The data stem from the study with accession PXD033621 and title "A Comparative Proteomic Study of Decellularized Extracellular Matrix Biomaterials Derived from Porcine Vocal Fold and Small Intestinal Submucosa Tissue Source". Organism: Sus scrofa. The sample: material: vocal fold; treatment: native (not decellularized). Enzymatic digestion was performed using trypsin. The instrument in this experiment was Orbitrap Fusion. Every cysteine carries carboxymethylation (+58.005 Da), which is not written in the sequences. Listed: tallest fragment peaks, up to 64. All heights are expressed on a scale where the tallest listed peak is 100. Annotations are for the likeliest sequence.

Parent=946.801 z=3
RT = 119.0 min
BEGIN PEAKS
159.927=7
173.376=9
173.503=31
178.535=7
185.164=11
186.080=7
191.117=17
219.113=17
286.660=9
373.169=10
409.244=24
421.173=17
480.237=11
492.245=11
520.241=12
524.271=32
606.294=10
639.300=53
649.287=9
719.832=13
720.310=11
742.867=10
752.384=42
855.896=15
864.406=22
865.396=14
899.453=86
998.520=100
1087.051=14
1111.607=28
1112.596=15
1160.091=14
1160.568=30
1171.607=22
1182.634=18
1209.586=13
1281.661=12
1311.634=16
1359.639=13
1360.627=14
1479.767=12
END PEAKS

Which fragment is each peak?
409.244: y3 +YVK; 524.271: y4 +D; 639.300: y5 +N(+0.98); 752.384: y6 +I; 899.453: y7 +F; 998.520: y8 +V; 1111.607: y9 +I; 1182.634: y10 +A; 1479.767: y13 +PEA; 1160.091: y20++; 219.113: b2 +FA; 421.173: b4 +SD; 520.241: b5 +V; 1359.639: b12; 864.406: b16++; 719.832: b13-H2O++; 855.896: b16-NH3++; 191.117: a2; 492.245: a5; 373.169: internal ASDV

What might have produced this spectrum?
FASDVFSTNFKDPEAAIVFIN(+0.98)DYVK
Certainty: near certain, 99%

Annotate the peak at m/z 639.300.
The ion at m/z 639.300 is y5, corresponding to the last 5 residues (NDYVK), charge 1+.

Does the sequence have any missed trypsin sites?
Missed cleavage count: 1; located after K11.

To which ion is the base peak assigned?
mz=998.520; ion=y8; description=the last 8 residues (VFINDYVK), charge 1+

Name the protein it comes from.
Serpin A3-8 (LOC396685, A0A4X1SFV1), residues 164 to 188; the same sequence is also encoded elsewhere (other genes: 4).